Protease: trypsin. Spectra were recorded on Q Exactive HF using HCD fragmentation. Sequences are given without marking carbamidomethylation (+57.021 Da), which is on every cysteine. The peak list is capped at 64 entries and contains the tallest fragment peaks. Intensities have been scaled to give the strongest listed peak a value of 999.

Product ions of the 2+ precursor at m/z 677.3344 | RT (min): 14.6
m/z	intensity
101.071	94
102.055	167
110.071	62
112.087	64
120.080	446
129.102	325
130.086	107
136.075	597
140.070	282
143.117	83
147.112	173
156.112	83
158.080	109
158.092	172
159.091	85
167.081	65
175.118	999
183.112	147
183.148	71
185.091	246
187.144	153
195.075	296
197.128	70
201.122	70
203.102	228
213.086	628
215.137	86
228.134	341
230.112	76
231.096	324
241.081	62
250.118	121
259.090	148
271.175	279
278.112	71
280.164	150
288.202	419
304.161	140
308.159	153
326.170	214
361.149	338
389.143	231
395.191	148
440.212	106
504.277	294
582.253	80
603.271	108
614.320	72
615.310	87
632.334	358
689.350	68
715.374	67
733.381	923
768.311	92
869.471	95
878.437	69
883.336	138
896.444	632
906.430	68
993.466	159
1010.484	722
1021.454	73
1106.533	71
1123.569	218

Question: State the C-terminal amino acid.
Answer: R, arginine.

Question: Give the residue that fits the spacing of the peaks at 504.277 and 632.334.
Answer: Measured gap 128.057 versus residue mass 128.059: a match to glutamine (Q).

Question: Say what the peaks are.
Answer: y1 +R 175.118, y2 +L 288.202, y4 +SE 504.277, y5 +Q 632.334, y6 +T 733.381, y7 +Y 896.444, y8 +N 1010.484, y9 +L 1123.569, b2 +ET 231.096, y1-NH3 158.092, y2-NH3 271.175, y5-H2O 614.320, y5-NH3 615.310, y5-NH3^2+ 308.159, y6-H2O 715.374, y7-H2O 878.437, y8-NH3 993.466, y9-NH3 1106.533, b2-H2O 213.086, b3-H2O 326.170, b4-H2O 440.212, b5-H2O 603.271, a1 102.055, a2 203.102, int. TL-CO 187.144, int. TL-H2O 197.128, int. TL 215.137, int. LN 228.134, int. TQ 230.112, int. NY-CO 250.118, int. NY 278.112, Imm-Q 101.071, Imm-R-NH3 112.087, Imm-Y 136.075

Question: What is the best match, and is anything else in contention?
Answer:
- ETLNYTQSELR - 99%